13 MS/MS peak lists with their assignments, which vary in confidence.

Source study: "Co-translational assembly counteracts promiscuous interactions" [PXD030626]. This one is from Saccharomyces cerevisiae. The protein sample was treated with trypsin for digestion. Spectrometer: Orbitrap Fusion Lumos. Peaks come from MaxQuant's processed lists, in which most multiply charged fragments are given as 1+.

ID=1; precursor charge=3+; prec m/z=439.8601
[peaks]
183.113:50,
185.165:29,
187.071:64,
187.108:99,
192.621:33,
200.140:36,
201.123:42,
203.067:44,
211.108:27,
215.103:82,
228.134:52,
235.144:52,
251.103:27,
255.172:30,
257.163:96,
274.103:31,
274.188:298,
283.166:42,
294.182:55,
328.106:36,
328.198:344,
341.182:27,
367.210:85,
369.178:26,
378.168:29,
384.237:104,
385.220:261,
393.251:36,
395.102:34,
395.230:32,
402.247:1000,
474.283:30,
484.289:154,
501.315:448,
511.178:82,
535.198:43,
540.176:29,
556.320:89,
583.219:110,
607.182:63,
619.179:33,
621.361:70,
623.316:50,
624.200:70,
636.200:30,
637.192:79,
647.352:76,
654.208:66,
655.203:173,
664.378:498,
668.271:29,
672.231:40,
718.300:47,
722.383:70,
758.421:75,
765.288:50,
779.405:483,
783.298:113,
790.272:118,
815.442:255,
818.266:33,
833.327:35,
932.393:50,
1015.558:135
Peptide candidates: unidentified

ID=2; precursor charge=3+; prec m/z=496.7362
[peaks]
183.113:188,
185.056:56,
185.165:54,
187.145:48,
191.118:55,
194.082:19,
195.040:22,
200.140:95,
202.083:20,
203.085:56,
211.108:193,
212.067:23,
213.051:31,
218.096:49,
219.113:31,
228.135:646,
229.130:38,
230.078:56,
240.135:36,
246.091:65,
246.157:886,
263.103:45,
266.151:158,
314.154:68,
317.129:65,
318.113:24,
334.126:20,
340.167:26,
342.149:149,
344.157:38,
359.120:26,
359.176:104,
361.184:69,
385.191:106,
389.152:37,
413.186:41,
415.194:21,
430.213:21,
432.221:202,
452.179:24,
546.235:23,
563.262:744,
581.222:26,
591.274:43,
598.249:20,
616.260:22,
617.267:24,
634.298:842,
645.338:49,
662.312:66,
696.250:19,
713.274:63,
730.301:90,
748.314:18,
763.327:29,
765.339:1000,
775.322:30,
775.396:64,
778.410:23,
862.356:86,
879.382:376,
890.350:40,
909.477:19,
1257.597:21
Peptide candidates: none found

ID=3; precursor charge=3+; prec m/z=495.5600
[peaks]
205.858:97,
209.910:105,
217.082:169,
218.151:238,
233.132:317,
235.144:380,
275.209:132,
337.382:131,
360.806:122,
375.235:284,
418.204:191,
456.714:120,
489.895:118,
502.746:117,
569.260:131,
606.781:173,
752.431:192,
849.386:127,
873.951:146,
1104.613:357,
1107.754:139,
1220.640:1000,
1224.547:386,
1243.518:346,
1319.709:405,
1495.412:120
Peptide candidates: not identified

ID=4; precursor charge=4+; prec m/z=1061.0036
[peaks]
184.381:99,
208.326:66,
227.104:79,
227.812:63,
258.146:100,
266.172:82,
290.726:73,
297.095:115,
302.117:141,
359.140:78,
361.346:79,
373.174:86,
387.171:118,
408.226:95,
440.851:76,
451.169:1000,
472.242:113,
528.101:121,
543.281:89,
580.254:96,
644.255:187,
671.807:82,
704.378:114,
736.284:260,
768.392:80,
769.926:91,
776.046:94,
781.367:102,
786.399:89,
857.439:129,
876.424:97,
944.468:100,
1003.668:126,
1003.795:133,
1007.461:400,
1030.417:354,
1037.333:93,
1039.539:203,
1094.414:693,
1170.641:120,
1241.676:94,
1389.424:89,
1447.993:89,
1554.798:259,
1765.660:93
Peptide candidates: unassigned

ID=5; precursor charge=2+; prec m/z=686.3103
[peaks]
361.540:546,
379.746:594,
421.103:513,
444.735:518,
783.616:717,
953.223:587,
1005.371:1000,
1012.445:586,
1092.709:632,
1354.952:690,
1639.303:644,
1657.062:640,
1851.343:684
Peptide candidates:
- YVPPPTYTEM(ox)AS, probability 60%
Fragment annotation:
y9	1012.45

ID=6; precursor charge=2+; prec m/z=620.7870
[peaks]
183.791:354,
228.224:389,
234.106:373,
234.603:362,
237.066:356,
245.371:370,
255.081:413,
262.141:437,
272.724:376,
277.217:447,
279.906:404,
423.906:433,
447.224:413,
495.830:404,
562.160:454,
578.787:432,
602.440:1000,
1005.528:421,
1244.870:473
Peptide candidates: none found

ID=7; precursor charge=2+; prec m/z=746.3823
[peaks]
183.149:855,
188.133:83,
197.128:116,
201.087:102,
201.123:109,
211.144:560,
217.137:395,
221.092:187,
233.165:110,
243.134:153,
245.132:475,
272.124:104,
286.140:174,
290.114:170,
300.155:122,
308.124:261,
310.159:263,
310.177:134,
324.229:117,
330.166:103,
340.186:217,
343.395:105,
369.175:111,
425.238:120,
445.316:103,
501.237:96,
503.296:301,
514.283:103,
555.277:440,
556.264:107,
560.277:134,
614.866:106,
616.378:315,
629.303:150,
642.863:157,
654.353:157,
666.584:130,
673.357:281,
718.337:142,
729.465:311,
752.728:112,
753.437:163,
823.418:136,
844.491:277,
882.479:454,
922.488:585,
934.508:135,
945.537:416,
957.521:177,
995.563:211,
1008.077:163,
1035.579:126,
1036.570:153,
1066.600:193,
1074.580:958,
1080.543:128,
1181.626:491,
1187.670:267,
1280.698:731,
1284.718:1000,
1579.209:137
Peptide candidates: no reliable match

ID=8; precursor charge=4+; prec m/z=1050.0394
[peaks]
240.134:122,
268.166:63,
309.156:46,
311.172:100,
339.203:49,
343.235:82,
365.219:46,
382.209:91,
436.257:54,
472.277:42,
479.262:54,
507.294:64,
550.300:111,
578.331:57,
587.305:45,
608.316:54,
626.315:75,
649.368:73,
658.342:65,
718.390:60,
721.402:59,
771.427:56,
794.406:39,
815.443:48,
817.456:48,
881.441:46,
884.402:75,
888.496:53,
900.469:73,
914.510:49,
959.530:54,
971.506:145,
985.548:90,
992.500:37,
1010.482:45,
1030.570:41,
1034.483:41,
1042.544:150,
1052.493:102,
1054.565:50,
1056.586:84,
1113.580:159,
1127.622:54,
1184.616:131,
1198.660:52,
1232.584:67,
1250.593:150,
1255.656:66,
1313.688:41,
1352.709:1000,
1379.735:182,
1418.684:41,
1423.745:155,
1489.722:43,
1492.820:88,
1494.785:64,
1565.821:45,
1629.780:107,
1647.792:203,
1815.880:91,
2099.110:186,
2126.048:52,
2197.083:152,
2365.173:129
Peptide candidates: no peptide assigned

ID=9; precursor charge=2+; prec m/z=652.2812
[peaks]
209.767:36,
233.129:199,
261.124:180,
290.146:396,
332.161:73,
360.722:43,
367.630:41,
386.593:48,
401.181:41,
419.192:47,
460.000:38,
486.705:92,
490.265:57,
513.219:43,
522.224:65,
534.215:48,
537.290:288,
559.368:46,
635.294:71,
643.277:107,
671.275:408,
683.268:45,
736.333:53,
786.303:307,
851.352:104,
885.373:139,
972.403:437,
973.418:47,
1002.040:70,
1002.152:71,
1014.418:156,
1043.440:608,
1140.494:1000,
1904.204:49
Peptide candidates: no reliable match

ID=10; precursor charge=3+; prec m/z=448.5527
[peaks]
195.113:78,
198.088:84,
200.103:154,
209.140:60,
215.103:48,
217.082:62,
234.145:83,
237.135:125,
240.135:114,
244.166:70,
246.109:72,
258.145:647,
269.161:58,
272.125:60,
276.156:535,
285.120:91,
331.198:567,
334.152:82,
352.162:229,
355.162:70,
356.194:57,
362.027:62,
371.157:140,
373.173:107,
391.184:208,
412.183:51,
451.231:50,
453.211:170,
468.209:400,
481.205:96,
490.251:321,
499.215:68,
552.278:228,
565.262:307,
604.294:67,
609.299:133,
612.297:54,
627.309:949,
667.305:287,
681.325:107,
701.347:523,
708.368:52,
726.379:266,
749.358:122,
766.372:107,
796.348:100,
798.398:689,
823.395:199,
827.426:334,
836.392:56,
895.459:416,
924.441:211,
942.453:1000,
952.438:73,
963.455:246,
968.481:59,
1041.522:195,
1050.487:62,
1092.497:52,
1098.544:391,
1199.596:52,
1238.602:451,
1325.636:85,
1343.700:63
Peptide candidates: no peptide assigned

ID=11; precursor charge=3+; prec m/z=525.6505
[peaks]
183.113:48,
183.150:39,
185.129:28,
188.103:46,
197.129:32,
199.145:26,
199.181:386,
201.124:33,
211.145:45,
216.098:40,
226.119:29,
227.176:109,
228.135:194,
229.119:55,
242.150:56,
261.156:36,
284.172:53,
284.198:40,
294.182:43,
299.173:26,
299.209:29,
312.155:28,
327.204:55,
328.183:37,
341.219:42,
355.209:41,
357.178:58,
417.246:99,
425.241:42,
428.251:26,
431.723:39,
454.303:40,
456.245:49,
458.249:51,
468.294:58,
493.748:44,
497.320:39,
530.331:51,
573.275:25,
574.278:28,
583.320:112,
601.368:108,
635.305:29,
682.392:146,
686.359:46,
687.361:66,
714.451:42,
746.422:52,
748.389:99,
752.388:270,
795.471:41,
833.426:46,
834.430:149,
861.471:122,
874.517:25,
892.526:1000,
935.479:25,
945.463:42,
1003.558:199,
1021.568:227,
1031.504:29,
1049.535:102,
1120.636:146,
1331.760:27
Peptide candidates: not identified

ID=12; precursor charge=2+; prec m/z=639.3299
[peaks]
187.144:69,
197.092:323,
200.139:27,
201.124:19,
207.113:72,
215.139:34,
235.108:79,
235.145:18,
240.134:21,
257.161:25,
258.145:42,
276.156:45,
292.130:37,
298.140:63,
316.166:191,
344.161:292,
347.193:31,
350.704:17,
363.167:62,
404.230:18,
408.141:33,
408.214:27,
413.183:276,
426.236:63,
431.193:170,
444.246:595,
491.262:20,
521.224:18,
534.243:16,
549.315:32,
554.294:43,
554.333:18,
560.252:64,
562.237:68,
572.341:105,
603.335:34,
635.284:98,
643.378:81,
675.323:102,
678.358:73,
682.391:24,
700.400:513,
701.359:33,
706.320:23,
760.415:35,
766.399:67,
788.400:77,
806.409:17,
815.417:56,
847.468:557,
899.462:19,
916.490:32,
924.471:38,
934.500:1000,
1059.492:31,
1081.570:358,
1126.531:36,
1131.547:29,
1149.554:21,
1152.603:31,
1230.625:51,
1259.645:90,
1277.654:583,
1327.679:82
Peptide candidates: not identified

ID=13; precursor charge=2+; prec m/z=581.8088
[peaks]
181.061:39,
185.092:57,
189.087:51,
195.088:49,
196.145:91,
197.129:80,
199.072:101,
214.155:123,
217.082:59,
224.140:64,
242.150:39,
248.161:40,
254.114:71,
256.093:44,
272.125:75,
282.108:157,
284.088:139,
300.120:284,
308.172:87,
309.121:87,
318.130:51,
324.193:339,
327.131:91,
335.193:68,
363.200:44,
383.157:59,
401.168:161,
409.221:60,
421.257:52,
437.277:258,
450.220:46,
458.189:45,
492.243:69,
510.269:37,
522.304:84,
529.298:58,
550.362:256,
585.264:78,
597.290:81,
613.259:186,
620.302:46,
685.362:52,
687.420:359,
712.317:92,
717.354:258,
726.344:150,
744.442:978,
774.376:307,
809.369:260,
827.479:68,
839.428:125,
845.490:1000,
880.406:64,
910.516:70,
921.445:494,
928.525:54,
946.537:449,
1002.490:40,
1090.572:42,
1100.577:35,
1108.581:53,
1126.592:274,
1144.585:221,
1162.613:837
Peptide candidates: no confident match